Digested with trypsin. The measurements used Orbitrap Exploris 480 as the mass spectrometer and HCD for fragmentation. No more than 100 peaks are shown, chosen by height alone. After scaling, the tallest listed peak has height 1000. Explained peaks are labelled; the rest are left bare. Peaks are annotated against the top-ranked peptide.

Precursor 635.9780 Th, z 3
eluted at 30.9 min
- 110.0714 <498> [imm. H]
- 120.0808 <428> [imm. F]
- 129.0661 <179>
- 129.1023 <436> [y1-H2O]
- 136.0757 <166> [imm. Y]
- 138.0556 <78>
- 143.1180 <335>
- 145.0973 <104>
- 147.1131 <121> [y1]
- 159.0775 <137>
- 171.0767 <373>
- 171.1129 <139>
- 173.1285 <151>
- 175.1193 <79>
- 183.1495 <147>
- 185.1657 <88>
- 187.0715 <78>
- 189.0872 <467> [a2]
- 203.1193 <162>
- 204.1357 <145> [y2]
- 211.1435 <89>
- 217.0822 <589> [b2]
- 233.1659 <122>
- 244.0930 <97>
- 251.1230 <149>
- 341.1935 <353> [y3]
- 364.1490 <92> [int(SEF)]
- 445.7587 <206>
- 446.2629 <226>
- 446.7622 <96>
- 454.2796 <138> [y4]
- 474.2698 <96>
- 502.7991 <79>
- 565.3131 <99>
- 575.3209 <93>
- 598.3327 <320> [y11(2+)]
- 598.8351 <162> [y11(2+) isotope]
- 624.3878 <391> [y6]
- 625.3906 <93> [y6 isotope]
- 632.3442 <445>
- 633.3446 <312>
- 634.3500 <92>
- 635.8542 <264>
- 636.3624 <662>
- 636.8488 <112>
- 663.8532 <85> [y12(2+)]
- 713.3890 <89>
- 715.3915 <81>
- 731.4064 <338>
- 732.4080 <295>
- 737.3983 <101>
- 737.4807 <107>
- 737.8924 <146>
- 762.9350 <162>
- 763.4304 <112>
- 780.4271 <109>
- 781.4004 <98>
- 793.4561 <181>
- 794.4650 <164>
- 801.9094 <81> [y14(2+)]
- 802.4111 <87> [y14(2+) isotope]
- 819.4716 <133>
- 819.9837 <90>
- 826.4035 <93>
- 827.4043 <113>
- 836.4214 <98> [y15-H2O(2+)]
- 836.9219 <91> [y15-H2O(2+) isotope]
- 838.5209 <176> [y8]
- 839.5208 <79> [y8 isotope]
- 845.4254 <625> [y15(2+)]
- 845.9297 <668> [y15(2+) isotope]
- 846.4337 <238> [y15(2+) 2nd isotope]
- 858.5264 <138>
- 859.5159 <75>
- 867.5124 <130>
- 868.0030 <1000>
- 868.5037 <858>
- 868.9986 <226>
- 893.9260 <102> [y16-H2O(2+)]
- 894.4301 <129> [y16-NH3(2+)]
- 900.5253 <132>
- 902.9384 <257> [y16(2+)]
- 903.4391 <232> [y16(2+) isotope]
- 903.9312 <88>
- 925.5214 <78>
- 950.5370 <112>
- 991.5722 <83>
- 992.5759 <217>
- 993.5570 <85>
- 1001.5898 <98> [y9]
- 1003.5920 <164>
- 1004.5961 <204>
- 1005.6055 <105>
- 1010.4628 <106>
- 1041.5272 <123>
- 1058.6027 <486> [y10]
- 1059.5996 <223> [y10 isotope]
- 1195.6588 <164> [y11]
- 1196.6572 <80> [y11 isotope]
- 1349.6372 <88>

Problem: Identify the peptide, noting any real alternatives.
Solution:
- TDSEFMHGYTLGLLHGK 99%

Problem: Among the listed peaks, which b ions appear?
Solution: b2.

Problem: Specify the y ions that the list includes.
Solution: y1, y2, y3, y4, y6, y8, y9, y10, y11, y12, y14, y15 and y16.